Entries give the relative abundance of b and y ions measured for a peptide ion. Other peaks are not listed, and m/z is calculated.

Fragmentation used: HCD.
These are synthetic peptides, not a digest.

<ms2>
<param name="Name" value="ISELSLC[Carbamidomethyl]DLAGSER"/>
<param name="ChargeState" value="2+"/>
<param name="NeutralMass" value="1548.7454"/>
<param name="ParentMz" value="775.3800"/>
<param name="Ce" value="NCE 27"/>
<x>175.119 201.123 304.162 330.166 391.194 443.250 448.215 454.201 510.743 519.252 530.282 554.259 610.801 632.336 643.366 675.322 718.838 747.363 803.397 907.394 918.424 1020.478 1031.508 1102.545 1107.510 1220.594 1349.637 1436.669</x>
<intensity>5 18 5 61 8 18 44 2 3 33 13 4 9 19 6 6 5 32 2 88 4 48 2 2 100 24 8 8</intensity>
<ann>"y1" "b2" "y2" "b3" "y3" "b4" "y4" "y8^2+" "y9^2+" "y5" "b5" "y10^2+" "y11^2+" "y6" "b6" "y12^2+" "y13^2+" "y7" "b7" "y8" "b8" "y9" "b9" "b10" "y10" "y11" "y12" "y13"</ann>
</ms2>

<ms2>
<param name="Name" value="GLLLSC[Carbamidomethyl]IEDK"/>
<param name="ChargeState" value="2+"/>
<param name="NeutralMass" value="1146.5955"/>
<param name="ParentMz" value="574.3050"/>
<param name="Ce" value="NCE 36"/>
<x>147.113 171.113 262.140 284.197 391.182 504.266 664.297 751.329 864.413 977.497</x>
<intensity>7 33 19 38 18 14 19 100 65 24</intensity>
<ann>"y1" "b2" "y2" "b3" "y3" "y4" "y5" "y6" "y7" "y8"</ann>
</ms2>

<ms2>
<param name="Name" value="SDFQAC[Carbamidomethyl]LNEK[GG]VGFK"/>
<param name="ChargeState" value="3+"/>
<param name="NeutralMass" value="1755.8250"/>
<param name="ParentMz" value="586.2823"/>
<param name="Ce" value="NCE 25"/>
<x>147.113 203.066 294.181 346.708 350.135 351.203 450.271 468.251 478.193 524.793 549.230 604.808 640.327 704.356 709.261 777.890 821.452 835.404 935.495 1048.579 1208.609 1279.646</x>
<intensity>11 54 5 3 13 30 21 10 5 7 5 26 81 37 6 100 40 12 23 8 8 7</intensity>
<ann>"y1" "b2" "y2" "y5^2+" "b3" "y3" "y4" "y7^2+" "b4" "y8^2+" "b5" "y9^2+" "y10^2+" "y11^2+" "b6" "y12^2+" "y6" "y13^2+" "y7" "y8" "y9" "y10"</ann>
</ms2>

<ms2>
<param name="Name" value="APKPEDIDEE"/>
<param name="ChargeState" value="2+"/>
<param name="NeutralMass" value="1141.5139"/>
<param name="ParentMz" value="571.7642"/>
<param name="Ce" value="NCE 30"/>
<x>148.060 169.097 277.103 297.192 319.661 376.203 392.130 433.716 498.238 523.287 536.246 638.314 751.398 846.336 866.425 974.431 995.468 1071.484</x>
<intensity>100 19 16 28 4 3 12 45 14 10 19 31 56 14 95 10 51 6</intensity>
<ann>"y1" "b2" "y2" "b3" "b6^2+" "b7^2+" "y3" "b8^2+" "b9^2+" "b5" "y9^2+" "b6" "b7" "y7" "b8" "y8" "b9" "y9"</ann>
</ms2>

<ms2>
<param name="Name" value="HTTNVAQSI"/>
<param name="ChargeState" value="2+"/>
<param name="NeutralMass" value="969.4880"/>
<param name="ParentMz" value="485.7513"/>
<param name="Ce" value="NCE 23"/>
<x>110.071 132.102 219.134 239.114 277.140 312.659 347.193 376.688 418.230 420.204 454.204 553.273 624.310 752.369 839.401</x>
<intensity>2 23 100 4 7 48 14 25 4 36 9 66 76 96 23</intensity>
<ann>"H immonium" "y1" "y2" "b2" "b5^2+" "b6^2+" "y3" "b7^2+" "y4" "b8^2+" "b4" "b5" "b6" "b7" "b8"</ann>
</ms2>

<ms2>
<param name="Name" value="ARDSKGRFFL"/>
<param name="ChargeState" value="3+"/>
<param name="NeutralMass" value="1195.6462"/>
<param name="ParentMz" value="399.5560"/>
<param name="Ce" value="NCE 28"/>
<x>132.102 228.146 279.170 279.653 343.172 386.215 427.748 430.204 459.749 485.261 533.283 558.299 582.340 639.361 767.456</x>
<intensity>21 7 5 1 100 12 40 17 13 2 37 2 3 91 3</intensity>
<ann>"y1" "b2" "y2" "b5^2+" "b3" "b7^2+" "y7^2+" "b4" "b8^2+" "y8^2+" "b9^2+" "b5" "y4" "y5" "y6"</ann>
</ms2>